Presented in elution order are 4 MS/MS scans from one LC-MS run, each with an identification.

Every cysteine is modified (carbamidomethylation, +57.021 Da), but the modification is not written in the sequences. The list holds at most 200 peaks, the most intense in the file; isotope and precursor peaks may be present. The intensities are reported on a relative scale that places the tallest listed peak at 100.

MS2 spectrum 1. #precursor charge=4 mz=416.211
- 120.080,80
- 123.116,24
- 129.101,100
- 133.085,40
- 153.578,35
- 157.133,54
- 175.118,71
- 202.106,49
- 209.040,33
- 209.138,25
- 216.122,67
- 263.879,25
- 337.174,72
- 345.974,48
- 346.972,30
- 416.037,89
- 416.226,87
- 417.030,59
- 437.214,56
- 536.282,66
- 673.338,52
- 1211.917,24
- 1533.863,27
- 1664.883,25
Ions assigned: immonium F (120.080) | a2 (157.133) | y1 (175.118) | y5 2+ (337.174) | y3 (437.214) | y4 (536.282) | y5 (673.338)
Suggested sequence: ALKDEGFDIHVFDR [fairly confident, 90%]
Mods: none | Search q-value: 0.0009 | Source protein: ATP-citrate lyase, beta subunit (aclB, A0A0K2G827) | Protein positions: 371-384 | Neutral mass: 1660.815 Da

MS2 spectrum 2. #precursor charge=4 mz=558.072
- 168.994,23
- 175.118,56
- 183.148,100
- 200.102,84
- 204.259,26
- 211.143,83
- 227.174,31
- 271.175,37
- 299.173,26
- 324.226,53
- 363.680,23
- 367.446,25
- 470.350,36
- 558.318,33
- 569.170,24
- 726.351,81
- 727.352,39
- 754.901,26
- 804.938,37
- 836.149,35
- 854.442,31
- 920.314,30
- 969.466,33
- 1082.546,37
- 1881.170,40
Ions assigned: y1 (175.118) | internal-PL-CO (183.148) | b3 (200.102) | internal-PL (211.143) | internal-LI (227.174) | a4 (271.175) | b4 (299.173) | internal-PLI (324.226) | y7 2+ (363.680) | y7 (726.351) | y7 isotope (727.352) | y14 2+ (754.901) | y8 (854.442) | y9 (969.466) | y10 (1082.546)
Suggested sequence: AAGVPLIVAINKIDKPGANPDR [fairly confident, 90%]
Mods: none | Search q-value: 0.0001 | Source protein: Translation initiation factor IF-2 (infB, A0A0K2GJQ7) | Protein positions: 436-457 | Neutral mass: 2228.259 Da

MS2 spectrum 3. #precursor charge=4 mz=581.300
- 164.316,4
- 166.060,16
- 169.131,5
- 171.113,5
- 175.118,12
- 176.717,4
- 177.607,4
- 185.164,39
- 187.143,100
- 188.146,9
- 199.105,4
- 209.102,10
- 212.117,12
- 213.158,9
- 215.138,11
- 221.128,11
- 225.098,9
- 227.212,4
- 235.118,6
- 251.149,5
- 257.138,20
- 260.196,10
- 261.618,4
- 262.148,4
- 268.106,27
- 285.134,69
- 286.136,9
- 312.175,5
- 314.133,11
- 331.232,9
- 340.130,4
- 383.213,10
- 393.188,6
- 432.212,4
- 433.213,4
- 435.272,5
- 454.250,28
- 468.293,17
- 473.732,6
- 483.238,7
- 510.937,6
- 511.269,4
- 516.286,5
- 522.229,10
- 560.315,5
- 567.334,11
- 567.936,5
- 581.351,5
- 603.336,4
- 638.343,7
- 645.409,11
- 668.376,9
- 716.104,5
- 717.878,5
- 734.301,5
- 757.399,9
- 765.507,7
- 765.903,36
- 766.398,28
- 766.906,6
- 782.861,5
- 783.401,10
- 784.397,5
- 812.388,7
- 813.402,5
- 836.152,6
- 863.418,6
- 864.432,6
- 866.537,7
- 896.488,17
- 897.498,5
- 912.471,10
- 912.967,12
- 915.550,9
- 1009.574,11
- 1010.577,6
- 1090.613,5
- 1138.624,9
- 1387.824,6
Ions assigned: a2 (187.143) | a2 isotope (188.146) | b2 (215.138) | y2 (260.196) | internal-PTD (314.133) | y3 (331.232) | internal-ALIH (435.272) | y4 (468.293) | y11 2+ (603.336) | y7 (765.507) | a7 (784.397) | b7 (812.388) | y15 2+ (813.402) | y8 (866.537) | y17 2+ (912.471) | y17 2+ isotope (912.967) | y10 (1090.613)
Suggested sequence: TIFHPTDFSADSHTALIHALK [confident, 99%]
Mods: none | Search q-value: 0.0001 | Source protein: Putative Universal stress protein (NITMOv2_1043, A0A0K2G9E5) | Protein positions: 12-32 | Neutral mass: 2321.171 Da
Likely also present: VLPGTHELLDTLAAHR (3+), giving y1 (175.118) | b2 (213.158) | y2 (312.175) | y3 (383.213) | y4 (454.250) | y5 (567.334) | y6 (668.376) | y8 (896.488) | y9 (1009.574) | y10 (1138.624)

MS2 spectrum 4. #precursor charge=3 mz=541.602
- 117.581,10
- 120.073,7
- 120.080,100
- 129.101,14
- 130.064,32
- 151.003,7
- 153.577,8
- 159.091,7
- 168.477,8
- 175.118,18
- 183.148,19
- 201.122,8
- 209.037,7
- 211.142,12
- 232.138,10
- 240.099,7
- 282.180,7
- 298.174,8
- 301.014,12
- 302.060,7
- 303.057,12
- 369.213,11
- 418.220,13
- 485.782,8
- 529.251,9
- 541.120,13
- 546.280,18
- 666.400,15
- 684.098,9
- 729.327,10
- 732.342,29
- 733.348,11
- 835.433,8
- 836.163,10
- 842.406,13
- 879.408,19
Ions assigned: immonium F (120.080) | immonium W (159.091) | y1 (175.118) | internal-PI-CO (183.148) | internal-PI (211.142) | y2 (232.138) | internal-PIA (282.180) | b3 (298.174) | b4 (369.213) | y3 (418.220) | y4-NH3 (529.251) | y4 (546.280) | y6 (732.342) | y6 isotope (733.348) | y7 (879.408)
Suggested sequence: SPIAEFVFGEQWGR [confident, 99%]
Mods: none | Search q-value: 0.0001 | Source protein: Nitroreductase (NITMOv2_0027, A0A0K2G684) | Protein positions: 180-193 | Neutral mass: 1621.784 Da

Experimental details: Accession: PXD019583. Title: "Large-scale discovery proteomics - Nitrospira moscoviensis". This sample is of Nitrospira moscoviensis origin. Sample conditions: run type: fraction series; strain: M-1; genome: NZ_CP011801.1; material: cells; medium: NOB mineral salts medium with nitrite; setting: membrane bioreactor, steady state; extract: soluble protein fraction, high pH reversed-phase fractionated; fraction: high pH fraction 7. The digest was prepared with trypsin. MS used: Q Exactive.